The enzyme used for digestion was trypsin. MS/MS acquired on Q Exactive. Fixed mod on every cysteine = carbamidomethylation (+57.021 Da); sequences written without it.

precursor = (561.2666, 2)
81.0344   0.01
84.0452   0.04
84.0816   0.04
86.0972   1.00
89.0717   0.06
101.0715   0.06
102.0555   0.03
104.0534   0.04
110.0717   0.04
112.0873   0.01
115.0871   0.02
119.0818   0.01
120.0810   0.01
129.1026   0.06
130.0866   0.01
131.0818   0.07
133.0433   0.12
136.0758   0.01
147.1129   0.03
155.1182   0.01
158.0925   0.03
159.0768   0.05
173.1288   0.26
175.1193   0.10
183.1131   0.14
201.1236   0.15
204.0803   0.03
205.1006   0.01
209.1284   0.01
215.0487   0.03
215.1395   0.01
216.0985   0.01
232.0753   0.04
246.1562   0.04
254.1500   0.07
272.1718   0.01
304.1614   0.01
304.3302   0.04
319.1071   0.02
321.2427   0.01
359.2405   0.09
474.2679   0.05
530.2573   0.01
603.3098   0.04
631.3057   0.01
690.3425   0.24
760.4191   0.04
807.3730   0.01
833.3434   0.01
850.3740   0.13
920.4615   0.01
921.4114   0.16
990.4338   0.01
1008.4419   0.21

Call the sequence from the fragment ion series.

Precursor record: m/z 561.2666 | charge 2+ | neutral mass 1120.519 Da.

y series | from C-terminus | start H2O + H+ (19.018):
y1 175.1193: +156.1015 = R
y2 246.1562: +71.0369 = A
y3 359.2405: +113.0843 = L/I
y4 474.2679: +115.0274 = D
y5 603.3098: +129.0419 = E
y6 690.3425: +87.0327 = S
y7 850.3740: +160.0315 = C(+57.02)
y8 921.4114: +71.0374 = A
y9 1008.4419: +87.0305 = S
Last y ion to MH+: 113.08 = L/I

The sequence assigned to this spectrum is ISACSEDLAR, and its computed mass is 1120.518 Da. Caveat: nothing in these steps tells L from I.

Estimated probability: 0.99
What each peak is: 86.10 immonium L/I, 173.13 a2, 690.34 y6, 1008.44 y9, 921.41 y8, 201.12 b2, 183.11 b2-18, 850.37 y7, 133.04 immonium C(cam), 175.12 y1, 359.24 y3, 254.15 b3-18, 131.08 internal SA-28, 474.27 y4, 159.08 internal SA, 603.31 y5, 84.05 immonium E-18, 232.08 internal AC, 246.16 y2, 204.08 internal AC-28, 102.06 immonium E, 158.09 y1-17, 319.11 internal SAC, 112.09 immonium R-17, 833.34 y7-17, 990.43 y9-18